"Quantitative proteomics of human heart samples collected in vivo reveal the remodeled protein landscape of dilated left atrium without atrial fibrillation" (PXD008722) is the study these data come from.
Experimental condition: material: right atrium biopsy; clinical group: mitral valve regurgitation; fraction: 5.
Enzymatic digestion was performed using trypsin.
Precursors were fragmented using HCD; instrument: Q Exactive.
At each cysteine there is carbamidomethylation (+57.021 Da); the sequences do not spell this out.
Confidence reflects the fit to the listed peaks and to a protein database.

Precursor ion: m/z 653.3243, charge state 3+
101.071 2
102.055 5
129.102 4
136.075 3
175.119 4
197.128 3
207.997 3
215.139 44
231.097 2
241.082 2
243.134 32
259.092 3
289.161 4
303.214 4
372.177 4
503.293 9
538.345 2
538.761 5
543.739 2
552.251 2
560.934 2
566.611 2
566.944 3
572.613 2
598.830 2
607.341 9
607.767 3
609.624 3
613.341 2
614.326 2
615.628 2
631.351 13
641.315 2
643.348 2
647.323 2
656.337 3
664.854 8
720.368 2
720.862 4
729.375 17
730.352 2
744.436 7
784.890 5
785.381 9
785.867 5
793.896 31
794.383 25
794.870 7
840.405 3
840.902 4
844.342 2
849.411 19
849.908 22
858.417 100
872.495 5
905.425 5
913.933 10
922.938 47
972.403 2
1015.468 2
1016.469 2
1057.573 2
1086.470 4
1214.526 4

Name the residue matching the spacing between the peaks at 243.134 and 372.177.
With a residue mass of 129.043, glutamate (E) matches the gap of 129.043.

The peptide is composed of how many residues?
16 amino acid residues.

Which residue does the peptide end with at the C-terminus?
Residue: lysine (K).

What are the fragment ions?
101.071 Q immonium, 102.055 E immonium, 129.102 y1-H2O, 215.139 a2, 231.097 internal EE-CO, 241.082 internal EE-H2O, 243.134 b2, 259.092 internal EE, 303.214 y2, 372.177 b3, 503.293 y4, 543.739 b9++, 572.613 y14+++, 598.830 y10-NH3++, 607.341 y10++, 607.767 b10++, 613.341 y5-H2O, 614.326 y5-NH3, 615.628 y15+++, 631.351 y5, 647.323 precursor-H2O+++, 656.337 y11-NH3++, 664.854 y11++, 720.368 y12-H2O++, 720.862 y12-NH3++, 729.375 y12++, 744.436 y6, 784.890 y13-H2O++, 785.381 y13-NH3++, 793.896 y13++, 849.411 y14-H2O++, 849.908 y14-NH3++, 858.417 y14++, 872.495 y7, 913.933 y15-H2O++, 922.938 y15++, 1057.573 y9, 1086.470 b9, 1214.526 b10

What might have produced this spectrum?
LEEEEDRGQQLQAERK - 99%